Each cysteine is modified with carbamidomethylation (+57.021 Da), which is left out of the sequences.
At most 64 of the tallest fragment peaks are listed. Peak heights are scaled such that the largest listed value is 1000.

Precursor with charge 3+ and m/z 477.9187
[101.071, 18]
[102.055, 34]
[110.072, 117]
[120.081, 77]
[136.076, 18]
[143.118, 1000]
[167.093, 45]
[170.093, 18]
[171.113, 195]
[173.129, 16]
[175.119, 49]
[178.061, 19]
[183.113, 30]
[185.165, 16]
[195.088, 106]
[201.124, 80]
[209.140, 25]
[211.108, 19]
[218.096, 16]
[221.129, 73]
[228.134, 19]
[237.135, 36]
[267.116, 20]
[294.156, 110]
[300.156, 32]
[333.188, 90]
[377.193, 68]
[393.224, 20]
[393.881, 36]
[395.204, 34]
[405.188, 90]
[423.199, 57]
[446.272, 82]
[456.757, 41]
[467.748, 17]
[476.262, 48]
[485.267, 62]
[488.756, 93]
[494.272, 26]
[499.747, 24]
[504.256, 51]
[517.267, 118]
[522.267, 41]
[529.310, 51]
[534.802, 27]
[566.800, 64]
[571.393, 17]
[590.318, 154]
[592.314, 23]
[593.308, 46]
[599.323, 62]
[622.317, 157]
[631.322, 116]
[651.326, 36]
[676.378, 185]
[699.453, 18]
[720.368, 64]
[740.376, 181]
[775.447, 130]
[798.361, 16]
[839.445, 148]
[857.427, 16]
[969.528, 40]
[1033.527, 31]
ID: GIEVGHVFM[Oxidation]LGTR, 99%
Modified residues: oxidation on M9; Formula: C63H102N18O18S; Calculated monoisotopic mass: 1430.7340 Da; Mass error: +0.2 ppm; Share of listed intensity explained: 76%; Bond coverage: 10 of 12; Protein: Proline--tRNA ligase (proS, Q0K6Q0); Position in protein: 409-421; Organism: Cupriavidus necator; Order taken from the database: G1-I2, G11-T12
Annotated peaks: 143.118 is a2, 171.113 is b2, 676.378 is y6-CH4SO, 740.376 is y6, 622.317 is y11-H2O++, 839.445 is b8, 775.447 is y7-CH4SO, 517.267 is y9++, 110.072 is immonium H, 631.322 is y11++, 294.156 is internal-VGH, 195.088 is internal-GH, 488.756 is y8++, 333.188 is y3, 446.272 is y4, 120.081 is immonium F, 566.800 is y10++, 485.267 is y9-CH4SO++, 599.323 is y11-CH4SO++, 423.199 is internal-EVGH, 529.310 is y5-CH4SO, 175.119 is y1, 593.308 is b6, 167.093 is internal-GH-CO, 456.757 is y8-CH4SO++, 969.528 is y9-CH4SO, 237.135 is internal-HV, 102.055 is immonium E, 300.156 is b3, 1033.527 is y9, 534.802 is y10-CH4SO++, 209.140 is internal-HV-CO, 393.224 is internal-VGHV

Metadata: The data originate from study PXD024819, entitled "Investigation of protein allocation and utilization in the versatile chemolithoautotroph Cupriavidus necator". The analysed material came from Cupriavidus necator H16. The peptides come from proteins digested with trypsin. Spectra were acquired by HCD fragmentation; the instrument was Q Exactive HF.